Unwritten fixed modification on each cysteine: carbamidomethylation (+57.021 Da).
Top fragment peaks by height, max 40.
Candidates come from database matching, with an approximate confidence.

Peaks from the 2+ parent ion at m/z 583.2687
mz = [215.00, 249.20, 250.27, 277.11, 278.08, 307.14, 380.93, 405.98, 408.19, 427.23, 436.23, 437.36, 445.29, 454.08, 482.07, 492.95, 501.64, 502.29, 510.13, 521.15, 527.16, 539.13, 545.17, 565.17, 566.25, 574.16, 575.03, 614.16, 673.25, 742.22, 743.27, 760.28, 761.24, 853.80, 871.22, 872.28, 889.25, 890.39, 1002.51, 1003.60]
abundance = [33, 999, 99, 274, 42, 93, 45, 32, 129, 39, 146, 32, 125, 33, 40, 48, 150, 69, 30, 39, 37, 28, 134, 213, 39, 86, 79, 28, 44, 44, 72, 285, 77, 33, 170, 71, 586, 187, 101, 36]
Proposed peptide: YLESQHTCK, high
Molecular formula: C49H76N14O17S | Mass error: -0.4 ppm | Explained intensity: 79% | Cleavages seen: 8 of 8 | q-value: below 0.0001 | From protein: Polyketide biosynthesis acyltransferase homolog PksD (pksD, O34877) | Species: Bacillus subtilis | Neutral mass: 1164.523 Da | Residues the ladder does not order: none
Labelled peaks:
m/z 249.20: a2
m/z 889.25: y7
m/z 760.28: y6
m/z 277.11: b2
m/z 890.39: y7+i
m/z 871.22: y7-H2O
m/z 501.64: y8^2
m/z 436.23: y7-H2O^2
m/z 545.17: y4
m/z 408.19: y3
m/z 445.29: y7^2
m/z 1002.51: y8
m/z 307.14: y2
m/z 574.16: precursor-H2O^2
m/z 761.24: y6+i
m/z 743.27: y6-NH3
m/z 673.25: y5
m/z 742.22: y6-H2O
m/z 527.16: y4-H2O
m/z 1003.60: y8+i
m/z 510.13: b8^2

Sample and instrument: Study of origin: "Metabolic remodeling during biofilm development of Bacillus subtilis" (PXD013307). Sample species: Bacillus subtilis subsp. subtilis NCIB 3610 = ATCC 6051 = DSM 10. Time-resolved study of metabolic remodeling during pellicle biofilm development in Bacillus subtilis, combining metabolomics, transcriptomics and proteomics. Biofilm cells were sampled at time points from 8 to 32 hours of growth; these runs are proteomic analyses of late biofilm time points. Proteolysis: trypsin. Peptides were fragmented with HCD. The fragment scans are low resolution (about ±0.5 m/z).